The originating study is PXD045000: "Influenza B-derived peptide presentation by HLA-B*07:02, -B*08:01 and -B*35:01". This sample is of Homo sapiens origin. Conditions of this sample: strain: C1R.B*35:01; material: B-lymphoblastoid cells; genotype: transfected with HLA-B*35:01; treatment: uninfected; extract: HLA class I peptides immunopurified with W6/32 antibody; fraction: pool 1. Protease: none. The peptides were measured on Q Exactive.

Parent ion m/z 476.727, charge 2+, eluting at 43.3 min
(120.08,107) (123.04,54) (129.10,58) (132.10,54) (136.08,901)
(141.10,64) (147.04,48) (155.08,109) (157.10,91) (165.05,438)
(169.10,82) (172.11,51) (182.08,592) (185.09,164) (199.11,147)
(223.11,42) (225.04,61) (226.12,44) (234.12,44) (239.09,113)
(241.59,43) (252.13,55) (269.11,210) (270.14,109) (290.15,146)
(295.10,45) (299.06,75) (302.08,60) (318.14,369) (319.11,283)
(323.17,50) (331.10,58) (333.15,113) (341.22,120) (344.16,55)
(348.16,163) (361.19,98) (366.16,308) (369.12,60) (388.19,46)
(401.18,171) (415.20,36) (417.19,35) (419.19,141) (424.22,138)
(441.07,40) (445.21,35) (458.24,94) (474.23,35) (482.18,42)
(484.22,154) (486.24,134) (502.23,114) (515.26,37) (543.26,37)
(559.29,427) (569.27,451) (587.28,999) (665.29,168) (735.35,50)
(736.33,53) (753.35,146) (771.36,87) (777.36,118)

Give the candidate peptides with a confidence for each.
TPAPGYPSY (99%)

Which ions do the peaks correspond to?
b6 at 587.28, immonium Y at 136.08, y1 at 182.08, b6-H2O at 569.27, a6 at 559.29, internal-PGY at 318.14, y3 at 366.16, y2 at 269.11, y6-H2O at 665.29, internal-PS at 185.09, y3-H2O at 348.16, b2 at 199.11, b8-H2O at 753.35, b5 at 424.22, internal-PAPGY at 486.24, internal-PGYPS at 502.23, internal-PG at 155.08, b3 at 270.14, internal-PS-CO at 157.10, b8 at 771.36, internal-PA at 169.10, internal-PA-CO at 141.10, b3-H2O at 252.13, y7-H2O at 736.33, internal-PAPG at 323.17, internal-APG at 226.12, internal-PGYP at 415.20

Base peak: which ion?
The m/z 587.28 peak is b6, meaning the first 6 residues (TPAPGY), charge 1+.